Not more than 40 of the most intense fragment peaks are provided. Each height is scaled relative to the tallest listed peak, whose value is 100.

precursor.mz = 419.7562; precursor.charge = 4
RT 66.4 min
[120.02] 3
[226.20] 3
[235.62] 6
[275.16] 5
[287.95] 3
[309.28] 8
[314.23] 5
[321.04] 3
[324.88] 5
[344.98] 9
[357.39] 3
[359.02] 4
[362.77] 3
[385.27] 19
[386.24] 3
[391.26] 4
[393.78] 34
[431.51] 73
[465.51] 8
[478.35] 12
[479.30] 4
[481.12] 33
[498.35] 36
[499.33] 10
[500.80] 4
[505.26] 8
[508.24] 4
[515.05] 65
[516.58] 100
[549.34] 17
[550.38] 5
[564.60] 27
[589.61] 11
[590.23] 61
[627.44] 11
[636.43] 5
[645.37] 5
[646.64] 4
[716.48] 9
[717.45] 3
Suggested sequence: DRLLFAVPKKGRLY, probability 99%
Modifications: none
Precursor error: +1.4 ppm
Intensity explained: 67%
Bond coverage: 8 of 13
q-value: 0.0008
Marked peaks: {"120.02": "F immonium", "226.20": "y(3)++", "344.98": "y(9)+++", "385.27": "b(3)", "386.24": "b(3) isotope", "393.78": "y(10)+++", "431.51": "y(7)++", "481.12": "y(8)++", "498.35": "b(4)", "499.33": "b(4) isotope", "508.24": "y(4)", "516.58": "y(9)++", "590.23": "y(10)++", "627.44": "b(5)-H2O", "636.43": "y(5)", "645.37": "b(5)", "646.64": "y(11)++", "716.48": "b(6)", "717.45": "b(6) isotope"}

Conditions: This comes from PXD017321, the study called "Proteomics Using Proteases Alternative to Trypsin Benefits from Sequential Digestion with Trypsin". Derived from Schizosaccharomyces pombe OY26. The sample: strain: oy26; material: whole cell lysate; extract: in-gel digest with AspN. Proteolysis was carried out with Asp-N. Instrument: LTQ Orbitrap Elite (fragmentation by CID). Low-resolution MS/MS; allow 0.5 m/z on fragment masses.